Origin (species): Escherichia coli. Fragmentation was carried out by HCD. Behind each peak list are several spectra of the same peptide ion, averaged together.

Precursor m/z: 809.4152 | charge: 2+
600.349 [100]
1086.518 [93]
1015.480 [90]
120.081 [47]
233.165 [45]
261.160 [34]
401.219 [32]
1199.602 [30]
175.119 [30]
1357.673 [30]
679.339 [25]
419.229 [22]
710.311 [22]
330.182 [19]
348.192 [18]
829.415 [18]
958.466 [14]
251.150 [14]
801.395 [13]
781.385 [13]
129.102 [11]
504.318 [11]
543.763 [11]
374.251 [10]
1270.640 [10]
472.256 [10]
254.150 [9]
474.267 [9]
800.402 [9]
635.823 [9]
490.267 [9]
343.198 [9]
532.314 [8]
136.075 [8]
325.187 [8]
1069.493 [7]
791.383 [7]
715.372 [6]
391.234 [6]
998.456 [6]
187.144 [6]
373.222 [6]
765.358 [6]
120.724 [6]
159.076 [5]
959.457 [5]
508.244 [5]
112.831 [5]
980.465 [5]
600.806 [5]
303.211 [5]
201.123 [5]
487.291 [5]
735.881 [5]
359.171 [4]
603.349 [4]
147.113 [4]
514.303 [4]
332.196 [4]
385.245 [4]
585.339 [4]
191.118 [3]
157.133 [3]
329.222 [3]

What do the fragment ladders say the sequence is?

The precursor at m/z 809.4152 with charge 2+ has a neutral mass of 1616.816 Da.

y ladder, starting at 19.018 for water plus a proton, read from the C-terminus:
y1 175.119: +156.101 = R
y2 303.211: +128.092 = K
y3 374.251: +71.040 = A
y5 600.349: +226.098 = a gap that fits E + P (order open)
y6 715.372: +115.023 = D
y7 829.415: +114.043 = N
y8 958.466: +129.051 = E
y9 1015.480: +57.014 = G
y10 1086.518: +71.038 = A
y11 1199.602: +113.084 = L/I
y12 1270.640: +71.038 = A
y13 1357.673: +87.033 = S
What remains between the final y ion and the whole peptide (MH+)? 260.15 = a gap that fits F + L/I (order open)

b ions read from the N-terminal end; the starting point is a proton (1.007):
b2 261.160: +260.153 = a gap that fits F + L/I (order open)
b3 348.192: +87.032 = S
b4 419.229: +71.037 = A
b5 532.314: +113.085 = L/I
b6 603.349: +71.035 = A

So far the sequence reads [260.153]SALAGEND[226.098]AKR, with masses in place of the unread parts. Mass does not tell L from I, so L stands for either.

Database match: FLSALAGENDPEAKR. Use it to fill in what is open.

The gap of 260.153 is FL, calculated 260.152.
The gap of 226.098 is PE, calculated 226.095.
Whole peptide: calculated 1616.816 Da, measured 1616.816.

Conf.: high, 99%
Labelled peaks: F immonium 120.081, internal SA 159.076, y1 175.119, internal LS 201.123, a2 233.165, b2 261.160, y2 303.211, b3-18 330.182, internal SALA 343.198, b3 348.192, y3 374.251, internal LSAL 385.245, a4 391.234, b4-18 401.219, b4 419.229, a5 504.318, y9(2+) 508.244, b5-18 514.303, b5 532.314, y10(2+) 543.763, b6-18 585.339, y5 600.349, b6 603.349, y12(2+) 635.823, y13(2+) 679.339, y6 715.372, y14(2+) 735.881, y7 829.415, y8 958.466, y8 M+1 959.457, y9-17 998.456, y9 1015.480, y10-17 1069.493, y10 1086.518, y11 1199.602, y12 1270.640, y13 1357.673